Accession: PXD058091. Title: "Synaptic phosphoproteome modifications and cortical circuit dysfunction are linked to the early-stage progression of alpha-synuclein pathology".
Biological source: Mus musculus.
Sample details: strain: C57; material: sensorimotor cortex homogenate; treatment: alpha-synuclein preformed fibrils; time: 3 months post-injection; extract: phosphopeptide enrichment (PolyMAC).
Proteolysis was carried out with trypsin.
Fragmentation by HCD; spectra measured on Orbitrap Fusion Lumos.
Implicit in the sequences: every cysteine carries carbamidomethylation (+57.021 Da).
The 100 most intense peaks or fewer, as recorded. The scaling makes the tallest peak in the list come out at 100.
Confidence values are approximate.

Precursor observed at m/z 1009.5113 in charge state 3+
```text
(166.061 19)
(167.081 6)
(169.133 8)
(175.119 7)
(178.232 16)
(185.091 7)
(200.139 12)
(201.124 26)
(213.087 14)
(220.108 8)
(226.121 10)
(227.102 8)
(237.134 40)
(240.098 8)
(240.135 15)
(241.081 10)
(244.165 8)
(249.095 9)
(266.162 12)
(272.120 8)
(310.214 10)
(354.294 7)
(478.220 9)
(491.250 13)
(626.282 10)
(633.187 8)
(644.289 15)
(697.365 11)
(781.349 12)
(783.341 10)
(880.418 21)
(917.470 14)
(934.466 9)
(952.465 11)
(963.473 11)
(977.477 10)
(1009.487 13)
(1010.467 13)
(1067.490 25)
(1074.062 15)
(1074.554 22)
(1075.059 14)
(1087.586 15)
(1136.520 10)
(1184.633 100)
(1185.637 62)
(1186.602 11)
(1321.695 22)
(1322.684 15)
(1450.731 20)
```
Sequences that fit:
#1 VHKEDDGVPVICQVEHPAVTGNLQTQR - fairly confident
Mods: only the fixed ones; Formula: C128H208N40O43S; Monoisotopic mass: 3025.5040 Da; Matched intensity: 55%; Cleavages seen: 10 of 26; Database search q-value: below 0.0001; Organism: Mus musculus; Observed mass: 3025.512 Da; Order not shown by the fragments: V1-H2, K3-G7, V10-V14, A18-V19, T20-Q26
Marked peaks:
* 175.119 = y(1) +R
* 917.470 = y(8)
* 1087.586 = y(10) +AV
* 1184.633 = y(11) +P
* 1321.695 = y(12) +H
* 1450.731 = y(13) +E
* 1074.062 = y(19)^2+
* 237.134 = b(2) +VH
* 781.349 = b(7)
* 880.418 = b(8) +V
* 977.477 = b(9) +P
* 201.124 = internal VT
* 266.162 = internal HK
* 310.214 = internal PVI
* 697.365 = internal PVICQV
* 1074.554 = y(19)^2+ iso1
* 1075.059 = y(19)^2+ iso2
* 1185.637 = y(11) iso1